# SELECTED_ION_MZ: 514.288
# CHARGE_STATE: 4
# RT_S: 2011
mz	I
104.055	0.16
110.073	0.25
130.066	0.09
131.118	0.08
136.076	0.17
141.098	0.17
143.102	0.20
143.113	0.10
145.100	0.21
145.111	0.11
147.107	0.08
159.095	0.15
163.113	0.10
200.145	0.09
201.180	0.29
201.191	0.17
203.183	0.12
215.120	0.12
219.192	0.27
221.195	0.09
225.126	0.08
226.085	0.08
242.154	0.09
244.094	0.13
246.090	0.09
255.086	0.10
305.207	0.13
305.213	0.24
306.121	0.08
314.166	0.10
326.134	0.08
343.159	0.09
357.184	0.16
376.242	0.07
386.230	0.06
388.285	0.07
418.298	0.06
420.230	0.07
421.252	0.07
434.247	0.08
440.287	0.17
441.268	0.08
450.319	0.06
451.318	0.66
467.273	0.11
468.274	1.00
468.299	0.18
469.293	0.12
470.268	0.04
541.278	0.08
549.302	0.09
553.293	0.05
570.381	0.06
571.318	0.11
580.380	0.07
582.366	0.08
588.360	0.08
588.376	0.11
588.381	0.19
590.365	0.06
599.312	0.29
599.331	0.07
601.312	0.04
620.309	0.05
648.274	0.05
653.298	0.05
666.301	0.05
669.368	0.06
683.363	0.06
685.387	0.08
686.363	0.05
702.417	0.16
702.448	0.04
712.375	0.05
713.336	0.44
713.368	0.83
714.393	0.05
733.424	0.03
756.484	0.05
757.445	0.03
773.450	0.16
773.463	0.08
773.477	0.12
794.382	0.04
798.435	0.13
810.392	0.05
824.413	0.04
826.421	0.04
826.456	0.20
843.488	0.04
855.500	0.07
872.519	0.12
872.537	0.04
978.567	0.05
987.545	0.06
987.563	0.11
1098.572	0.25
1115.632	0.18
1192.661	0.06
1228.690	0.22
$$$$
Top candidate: (itraq8)-YMNILQDVANHK(itraq8)
Confidence: very high
Calculated mass: 2053.1240 Da
Assignments:
- 104.055: imm M
- 110.073: imm H
- 136.076: imm Y
- 244.094: internal QD
- 246.090: internal MN
- 305.213: intact tag
- 343.159: internal QDV
- 440.287: a1
- 451.318: y1
- 468.274: b1
- 549.302: y7-H2O^2+
- 571.318: a2
- 588.376: y2
- 599.312: b2
- 685.387: y3-NH3
- 702.417: y3
- 713.368: b3
- 773.463: y4
- 826.456: b4
- 855.500: y5-NH3
- 872.519: y5
- 987.545: y6
- 1098.572: y7-NH3
- 1115.632: y7
- 1228.690: y8

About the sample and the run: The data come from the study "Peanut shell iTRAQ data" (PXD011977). The sample material stems from Arachis hypogaea. Sample details: run type: fraction series; material: shell; extract: high-pH reversed-phase peptide fraction; itraq channels: mixed treatment conditions. Cleavage enzyme: trypsin. Acquisition instrument: TripleTOF 5600.